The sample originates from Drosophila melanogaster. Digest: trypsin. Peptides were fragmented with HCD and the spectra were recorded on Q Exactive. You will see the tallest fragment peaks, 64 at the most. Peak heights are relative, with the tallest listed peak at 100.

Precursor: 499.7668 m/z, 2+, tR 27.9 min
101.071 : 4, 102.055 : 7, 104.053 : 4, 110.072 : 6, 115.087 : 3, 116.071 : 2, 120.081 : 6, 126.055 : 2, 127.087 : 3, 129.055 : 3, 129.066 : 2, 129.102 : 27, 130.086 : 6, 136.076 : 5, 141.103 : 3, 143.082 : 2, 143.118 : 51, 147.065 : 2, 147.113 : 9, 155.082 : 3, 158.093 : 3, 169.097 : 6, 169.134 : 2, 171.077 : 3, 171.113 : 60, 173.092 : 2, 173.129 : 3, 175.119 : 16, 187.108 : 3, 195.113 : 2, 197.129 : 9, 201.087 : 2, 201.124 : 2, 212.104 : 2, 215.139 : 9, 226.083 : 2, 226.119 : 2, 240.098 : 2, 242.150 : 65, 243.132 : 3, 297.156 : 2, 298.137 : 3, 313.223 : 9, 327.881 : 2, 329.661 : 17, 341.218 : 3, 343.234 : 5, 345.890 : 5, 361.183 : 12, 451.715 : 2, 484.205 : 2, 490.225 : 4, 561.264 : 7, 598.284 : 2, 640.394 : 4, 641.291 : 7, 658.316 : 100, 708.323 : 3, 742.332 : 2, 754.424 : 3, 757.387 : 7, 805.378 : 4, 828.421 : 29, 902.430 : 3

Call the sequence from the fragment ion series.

Given a precursor m/z of 499.7668 and a charge of 2+, the neutral mass equals 997.519 Da.

y ladder from the C-terminus, baseline water + proton = 19.018:
y1 175.119: +156.101 = R
y? 361.183: +186.064 = perhaps W, or A + D, or E + G (order unknown)
y? 490.225: +129.042 = E
y? 561.264: +71.039 = A
y? 658.316: +97.052 = P
y? 757.387: +99.071 = V
y? 828.421: +71.034 = A
End of the y ladder to MH+: 170.11 = perhaps A + V, or G + L/I (order unknown)

b-ion series, N-terminus onward, starting at 1.007 (a proton):
b2 171.113: +170.106 = perhaps A + V, or G + L/I (order unknown)
b3 242.150: +71.037 = A
b4 341.218: +99.068 = V

Together the steps give [170.106]AVPAE[186.064]R, with each open stretch written as its mass.

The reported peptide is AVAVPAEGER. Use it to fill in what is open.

170.106: AV, 170.106 by calculation
186.064: GE, 186.064 by calculation
Total: 997.519 Da calculated, 997.519 Da from the precursor.

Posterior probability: 99%
What each peak is: Imm-E = 102.06; internal-PA-CO = 141.10; a2 = 143.12; y1-NH3 = 158.09; internal-PA = 169.10; internal-VP-CO = 169.13; b2 = 171.11; internal-AE-CO = 173.09; y1 = 175.12; internal-VP = 197.13; internal-AE = 201.09; b3 = 242.15; internal-PAE = 298.14; a4 = 313.22; y6++ = 329.66; b4 = 341.22; y3 = 361.18; internal-PAEGE = 484.21; y4 = 490.23; y5 = 561.26; y6-NH3 = 641.29; y6 = 658.32; y7 = 757.39; y8 = 828.42